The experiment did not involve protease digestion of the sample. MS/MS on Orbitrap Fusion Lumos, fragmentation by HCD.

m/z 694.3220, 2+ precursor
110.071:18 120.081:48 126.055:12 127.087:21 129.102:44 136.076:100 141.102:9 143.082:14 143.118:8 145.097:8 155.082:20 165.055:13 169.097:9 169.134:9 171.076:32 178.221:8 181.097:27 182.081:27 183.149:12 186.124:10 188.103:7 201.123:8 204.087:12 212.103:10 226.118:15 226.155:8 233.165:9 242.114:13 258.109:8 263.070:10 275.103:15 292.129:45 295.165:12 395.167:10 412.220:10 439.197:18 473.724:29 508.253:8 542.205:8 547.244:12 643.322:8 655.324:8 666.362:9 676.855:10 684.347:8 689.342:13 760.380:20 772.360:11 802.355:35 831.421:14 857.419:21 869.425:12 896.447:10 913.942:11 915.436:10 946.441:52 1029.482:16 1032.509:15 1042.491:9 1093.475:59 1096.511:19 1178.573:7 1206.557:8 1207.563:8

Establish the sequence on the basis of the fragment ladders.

The neutral mass calculated from the precursor m/z 694.3220 and charge 2+ is 1386.629 Da.

With water plus a proton (19.018) as the starting point, the y ladder from the C-terminus reads:
y1 182.081: +163.063 = Y
y2 295.165: +113.084 = L/I
y? 1096.511: +801.346 = a gap, left open
Remainder from the last y ion to MH+: 291.13 = perhaps Q + Y (order unknown)

b series, read from the N-terminus, starting from a proton (1.007):
b2 292.129: +291.122 = perhaps Q + Y (order unknown)
b3 439.197: +147.068 = F
b5 689.342: +250.145 = perhaps H + L/I (order unknown)
b6 760.380: +71.038 = A
b7 831.421: +71.041 = A
b8 946.441: +115.020 = D
b9 1093.475: +147.034 = M(+15.99)
b10 1206.557: +113.082 = L/I
From the end of the b ladder to the whole peptide (MH+, less water): 163.07 = Y

Reading, N- to C-terminus: [291.122]F[250.145]AADM[Oxidation]LY (unresolved stretches are given as masses). Any L could be I.

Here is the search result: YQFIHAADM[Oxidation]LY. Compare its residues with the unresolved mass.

291.122 = YQ (calculated 291.122)
250.145 = IH (calculated 250.143)
The peptide's calculated mass is 1386.628 Da.

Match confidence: 99%
Peak assignments: {"imm H": 110.071, "imm F": 120.081, "imm Y": 136.076, "int(AA)": 143.082, "y1": 182.081, "int(AAD)": 258.109, "int(DM[Oxidation])": 263.070, "b2-17": 275.103, "b2": 292.129, "y2": 295.165, "int(HAAD)": 395.167, "b3": 439.197, "b8(2+)": 473.724, "b9(2+)": 547.244, "b5": 689.342, "b6": 760.380, "y7-64": 772.360, "b7": 831.421, "b8": 946.441, "b9-64": 1029.482, "y9-64": 1032.509, "b9": 1093.475, "y9": 1096.511, "a10": 1178.573, "b10": 1206.557, "b10+i": 1207.563}